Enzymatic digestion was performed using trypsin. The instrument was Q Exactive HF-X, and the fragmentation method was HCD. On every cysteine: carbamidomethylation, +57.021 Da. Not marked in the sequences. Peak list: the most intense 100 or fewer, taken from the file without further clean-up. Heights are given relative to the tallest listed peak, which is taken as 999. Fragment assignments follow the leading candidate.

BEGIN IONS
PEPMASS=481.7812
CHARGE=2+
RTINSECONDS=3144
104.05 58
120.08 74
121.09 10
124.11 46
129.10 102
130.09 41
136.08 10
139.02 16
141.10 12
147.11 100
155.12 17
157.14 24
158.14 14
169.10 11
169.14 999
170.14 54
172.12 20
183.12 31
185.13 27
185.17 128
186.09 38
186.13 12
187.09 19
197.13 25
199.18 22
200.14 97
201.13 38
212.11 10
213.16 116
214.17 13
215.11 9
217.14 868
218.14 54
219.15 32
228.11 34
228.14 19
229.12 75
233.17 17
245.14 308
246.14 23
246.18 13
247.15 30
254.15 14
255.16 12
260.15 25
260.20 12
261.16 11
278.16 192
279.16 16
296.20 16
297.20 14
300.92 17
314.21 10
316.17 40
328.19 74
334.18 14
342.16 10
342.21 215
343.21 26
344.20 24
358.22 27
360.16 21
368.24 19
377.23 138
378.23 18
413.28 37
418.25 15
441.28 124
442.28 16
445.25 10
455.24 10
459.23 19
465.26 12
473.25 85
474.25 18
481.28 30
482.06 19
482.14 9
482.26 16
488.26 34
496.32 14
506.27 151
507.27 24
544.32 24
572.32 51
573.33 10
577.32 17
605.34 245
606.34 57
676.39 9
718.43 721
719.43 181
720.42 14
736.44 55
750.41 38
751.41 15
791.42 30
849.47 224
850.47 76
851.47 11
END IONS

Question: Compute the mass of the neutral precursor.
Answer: It is 961.548 Da, since (m/z − 1.00728) × 2 gives that value.

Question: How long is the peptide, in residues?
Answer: A total of 8 residues.

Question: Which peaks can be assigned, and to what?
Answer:
mz,ion
147.11,y1 +K
278.16,y2 +M
377.23,y3 +V
506.27,y4 +E
605.34,y5 +V
718.43,y6 +L
849.47,y7 +M
245.14,b2 +LM
358.22,b3 +L
129.10,y1-H2O
130.09,y1-NH3
260.15,y2-H2O
488.26,y4-H2O
217.14,a2
185.17,internal LV-CO
201.13,internal VE-CO
213.16,internal LV
229.12,internal VE
328.19,internal VEV
342.21,internal LVE
344.20,internal MLV
360.16,internal EVM
441.28,internal LVEV
459.23,internal VEVM
473.25,internal MLVE
104.05,Imm-M
214.17,internal LV isotope
218.14,a2 isotope
246.14,b2 isotope
279.16,y2 isotope
343.21,internal LVE isotope
378.23,y3 isotope
442.28,internal LVEV isotope
474.25,internal MLVE isotope
507.27,y4 isotope
606.34,y5 isotope
719.43,y6 isotope
850.47,y7 isotope
851.47,y7 2nd isotope

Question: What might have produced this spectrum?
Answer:
  LMLVEVMK	99%

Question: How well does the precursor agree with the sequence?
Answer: Computed m/z 481.7743, giving +14.3 ppm error.

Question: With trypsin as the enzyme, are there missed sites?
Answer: None.